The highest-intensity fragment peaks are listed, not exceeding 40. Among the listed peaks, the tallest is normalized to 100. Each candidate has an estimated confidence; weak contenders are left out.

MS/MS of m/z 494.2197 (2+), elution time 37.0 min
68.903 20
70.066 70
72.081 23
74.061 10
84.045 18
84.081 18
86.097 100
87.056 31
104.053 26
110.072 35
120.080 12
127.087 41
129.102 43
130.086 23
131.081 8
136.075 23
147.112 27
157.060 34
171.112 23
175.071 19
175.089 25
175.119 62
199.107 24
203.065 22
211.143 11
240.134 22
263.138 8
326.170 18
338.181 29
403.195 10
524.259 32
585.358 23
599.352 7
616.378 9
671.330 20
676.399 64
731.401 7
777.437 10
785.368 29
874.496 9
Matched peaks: {"y1+ +R": 175.119, "y2+ +Y": 338.181, "y3+ +W": 524.259, "y4+ +F": 671.330, "y5+ +N": 785.368, "b2+ +SD": 203.065, "a2+": 175.071, "imm N": 87.056, "imm F": 120.080, "imm Y": 136.075}
First choice: SDNFWYR - secure, 99%
Mods: none
Calculated mass: 986.4246 Da
Share of listed intensity explained: 27%
Cleavages seen: 5 of 6
Measured neutral mass: 986.425 Da
Order taken from the database: S1-D2

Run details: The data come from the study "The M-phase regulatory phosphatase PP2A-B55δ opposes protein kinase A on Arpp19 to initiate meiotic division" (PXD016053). Sample organism: Xenopus laevis. Proteolysis: trypsin. Note that the instrument was Q Exactive Plus.